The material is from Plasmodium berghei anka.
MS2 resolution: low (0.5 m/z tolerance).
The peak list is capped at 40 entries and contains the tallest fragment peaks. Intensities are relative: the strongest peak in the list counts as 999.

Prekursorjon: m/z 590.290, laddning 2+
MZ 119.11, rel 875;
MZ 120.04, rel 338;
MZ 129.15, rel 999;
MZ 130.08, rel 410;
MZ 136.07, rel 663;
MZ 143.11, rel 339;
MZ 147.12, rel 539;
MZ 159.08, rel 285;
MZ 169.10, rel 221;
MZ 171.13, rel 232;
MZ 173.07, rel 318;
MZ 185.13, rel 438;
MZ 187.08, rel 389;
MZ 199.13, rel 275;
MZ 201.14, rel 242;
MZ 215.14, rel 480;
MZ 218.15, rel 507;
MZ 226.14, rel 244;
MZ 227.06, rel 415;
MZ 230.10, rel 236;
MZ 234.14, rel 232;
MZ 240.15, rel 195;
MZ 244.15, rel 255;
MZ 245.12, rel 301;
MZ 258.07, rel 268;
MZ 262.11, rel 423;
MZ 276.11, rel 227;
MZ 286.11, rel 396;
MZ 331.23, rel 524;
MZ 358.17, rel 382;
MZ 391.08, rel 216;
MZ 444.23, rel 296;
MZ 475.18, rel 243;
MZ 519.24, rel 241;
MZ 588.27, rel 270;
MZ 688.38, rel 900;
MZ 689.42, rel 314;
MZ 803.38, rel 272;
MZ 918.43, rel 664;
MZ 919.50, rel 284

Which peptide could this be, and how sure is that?
1. TC[Carbamidomethyl]DDPFIIAK | very strong

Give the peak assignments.
y1-H2O at 129.15, y6 at 688.38, y8 at 918.43, y1 at 147.12, y3 at 331.23, y2 at 218.15, b2 at 262.11, imm. F at 120.04, y6 isotope at 689.42, y4 at 444.23, y8 isotope at 919.50, y7 at 803.38, b2-H2O at 244.15, y2-NH3 at 201.14, a2 at 234.14

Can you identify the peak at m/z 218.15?
m/z 218.15 corresponds to y2, i.e. the last 2 residues (AK), charge 1+.